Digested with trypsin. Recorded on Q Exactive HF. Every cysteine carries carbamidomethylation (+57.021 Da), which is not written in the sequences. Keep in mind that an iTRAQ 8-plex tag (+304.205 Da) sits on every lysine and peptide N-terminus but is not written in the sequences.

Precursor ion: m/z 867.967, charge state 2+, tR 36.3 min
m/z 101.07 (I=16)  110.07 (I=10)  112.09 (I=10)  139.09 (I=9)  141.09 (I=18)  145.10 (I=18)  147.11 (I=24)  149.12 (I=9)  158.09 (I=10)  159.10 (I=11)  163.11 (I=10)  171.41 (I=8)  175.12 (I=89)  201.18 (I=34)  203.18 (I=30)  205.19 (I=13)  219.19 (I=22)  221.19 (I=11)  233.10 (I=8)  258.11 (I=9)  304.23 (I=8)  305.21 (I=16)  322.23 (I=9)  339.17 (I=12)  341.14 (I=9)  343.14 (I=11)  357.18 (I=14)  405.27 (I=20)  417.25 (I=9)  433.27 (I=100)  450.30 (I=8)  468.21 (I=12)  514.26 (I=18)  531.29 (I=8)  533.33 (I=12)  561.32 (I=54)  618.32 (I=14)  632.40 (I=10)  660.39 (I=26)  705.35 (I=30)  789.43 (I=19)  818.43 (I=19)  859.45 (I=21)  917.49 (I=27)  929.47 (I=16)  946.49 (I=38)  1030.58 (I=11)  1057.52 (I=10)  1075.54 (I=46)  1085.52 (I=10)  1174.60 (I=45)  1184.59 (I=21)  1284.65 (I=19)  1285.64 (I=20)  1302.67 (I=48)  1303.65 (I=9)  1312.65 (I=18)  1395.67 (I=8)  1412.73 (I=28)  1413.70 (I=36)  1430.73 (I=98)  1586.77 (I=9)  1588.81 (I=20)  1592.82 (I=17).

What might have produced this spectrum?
{"QQVEQLSSNLER": 0.99}

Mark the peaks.
175.12 is y(1)+; 417.25 is y(3)+; 531.29 is y(4)+; 618.32 is y(5)+; 705.35 is y(6)+; 818.43 is y(7)+; 946.49 is y(8)+; 1075.54 is y(9)+; 1174.60 is y(10)+; 1302.67 is y(11)+; 433.27 is b(1)+; 561.32 is b(2)+; 660.39 is b(3)+; 789.43 is b(4)+; 917.49 is b(5)+; 1030.58 is b(6)+; 158.09 is y(1)-NH3+; 514.26 is y(4)-NH3+; 929.47 is y(8)-NH3+; 1057.52 is y(9)-H2O+; 1284.65 is y(11)-H2O+; 1285.64 is y(11)-NH3+; 405.27 is a(1)+; 533.33 is a(2)+; 632.40 is a(3)+; 859.45 is prec-NH3++; 258.11 is EQ internal; 357.18 is QVE internal; 101.07 is immonium Q; 112.09 is immonium R-NH3

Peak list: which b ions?
b1, b2, b3, b4, b5 and b6.

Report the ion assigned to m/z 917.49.
It is b(5)+ at m/z 917.49: the first 5 residues (QQVEQ), charge 1+.